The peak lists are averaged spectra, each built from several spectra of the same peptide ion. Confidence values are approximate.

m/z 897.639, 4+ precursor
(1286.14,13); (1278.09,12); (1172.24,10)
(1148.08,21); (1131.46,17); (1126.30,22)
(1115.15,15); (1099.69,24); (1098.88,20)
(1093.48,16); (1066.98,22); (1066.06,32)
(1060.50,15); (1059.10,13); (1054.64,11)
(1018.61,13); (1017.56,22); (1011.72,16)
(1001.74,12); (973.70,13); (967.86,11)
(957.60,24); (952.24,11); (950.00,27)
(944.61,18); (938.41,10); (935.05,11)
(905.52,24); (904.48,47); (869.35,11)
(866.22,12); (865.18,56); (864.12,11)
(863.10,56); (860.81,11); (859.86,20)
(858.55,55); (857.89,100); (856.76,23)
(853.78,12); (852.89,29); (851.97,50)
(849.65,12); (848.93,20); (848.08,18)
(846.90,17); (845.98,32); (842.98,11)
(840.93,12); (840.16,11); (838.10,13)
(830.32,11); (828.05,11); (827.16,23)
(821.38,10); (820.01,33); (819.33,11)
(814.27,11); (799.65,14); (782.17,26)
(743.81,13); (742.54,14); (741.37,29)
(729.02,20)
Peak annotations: 741.37 is y6, 904.48 is y7 +Y, 1017.56 is y8 +I, 1131.46 is y9 +N, 838.10 is y14^2, 957.60 is b15^2, 1172.24 is b19^2, 820.01 is b20^3 +N, 1286.14 is b21^2 +N, 857.89 is b21^3, 863.10 is b22-98^3, 1066.06 is b18-98^2 or b26^3, 1115.15 is b18^2 or y18-18^2, 742.54 is y6 M+1, 905.52 is y7 M+1, 1018.61 is y8 M+1
Interpretation: RDS(ph)KKGNEMNTDYMYSNNNNNIYANYVFK (long shot); or RDSKKGNEMNT(ph)DYMYSNNNNNIYANYVFK (long shot); or RDSKKGNEMNTDY(ph)MYSNNNNNIYANYVFK (long shot); or RDSKKGNEMNTDYMYS(ph)NNNNNIYANYVFK (long shot)
Same sequence; the site is what is uncertain.

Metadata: The sample derives from Plasmodium falciparum. Frag. method: CID. Fragment tolerance: 0.5 m/z.